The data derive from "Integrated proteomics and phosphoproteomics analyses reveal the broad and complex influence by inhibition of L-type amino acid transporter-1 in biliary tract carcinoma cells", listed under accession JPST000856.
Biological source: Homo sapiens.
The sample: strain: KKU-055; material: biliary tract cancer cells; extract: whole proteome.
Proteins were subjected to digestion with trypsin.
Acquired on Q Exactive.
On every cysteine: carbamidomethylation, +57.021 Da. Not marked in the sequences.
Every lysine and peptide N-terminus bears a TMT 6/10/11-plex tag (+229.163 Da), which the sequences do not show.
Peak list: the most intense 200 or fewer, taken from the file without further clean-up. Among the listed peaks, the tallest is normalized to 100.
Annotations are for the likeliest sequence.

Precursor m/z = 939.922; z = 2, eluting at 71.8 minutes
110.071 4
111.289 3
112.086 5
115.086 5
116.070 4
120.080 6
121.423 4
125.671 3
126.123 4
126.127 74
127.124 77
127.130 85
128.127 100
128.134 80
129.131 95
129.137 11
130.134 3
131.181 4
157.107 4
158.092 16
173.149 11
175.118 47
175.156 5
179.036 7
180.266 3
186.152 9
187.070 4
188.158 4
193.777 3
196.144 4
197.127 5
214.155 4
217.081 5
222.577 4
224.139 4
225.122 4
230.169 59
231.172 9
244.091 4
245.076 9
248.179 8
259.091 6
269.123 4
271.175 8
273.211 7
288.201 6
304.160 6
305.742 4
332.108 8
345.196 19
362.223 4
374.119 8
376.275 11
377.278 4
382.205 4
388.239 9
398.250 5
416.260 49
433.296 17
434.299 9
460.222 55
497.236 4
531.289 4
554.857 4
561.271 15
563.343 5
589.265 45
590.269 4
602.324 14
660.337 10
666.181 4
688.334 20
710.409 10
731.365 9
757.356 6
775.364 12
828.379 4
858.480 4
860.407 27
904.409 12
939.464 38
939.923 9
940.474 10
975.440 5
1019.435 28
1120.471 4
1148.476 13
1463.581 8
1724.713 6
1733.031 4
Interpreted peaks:
175.118 → y1 +R
288.201 → y2 +L
416.260 → y3 +Q
531.289 → y4 +D
602.324 → y5 +A
731.365 → y6 +E
860.407 → y7 +E
975.440 → y8 +D
345.196 → b1 +D
460.222 → b2 +D
589.265 → b3 +E
688.334 → b4 +V
775.364 → b5 +S
904.409 → b6 +E
1019.435 → b7 +D
1148.476 → b8 +E
1463.581 → b11 +EAD
157.107 → y1-18
158.092 → y1-17
271.175 → y2-17
398.250 → y3-18
757.356 → b5-18
561.271 → a3
660.337 → a4
939.923 → precursor^2
187.070 → internal AD
217.081 → internal SE
244.091 → internal DQ
245.076 → internal DE
259.091 → internal EE
332.108 → internal SED
374.119 → internal EDE
112.086 → imm. R-17
230.169 → intact tag
126.123 → tag reporter
126.127 → tag reporter
127.124 → tag reporter
127.130 → tag reporter
128.127 → tag reporter
128.134 → tag reporter
129.131 → tag reporter
129.137 → tag reporter
130.134 → tag reporter
231.172 → intact tag iso1
590.269 → b3 iso1
First choice: DDEVSEDEEADQLR - 99%
Modifications: only the fixed ones
Chemical formula: C72[13C]4H120N19[15N]O35
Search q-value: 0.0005
Source protein: Peroxisomal leader peptide-processing protease (TYSND1, Q2T9J0)
Species: Homo sapiens
Measured neutral mass: 1877.829 Da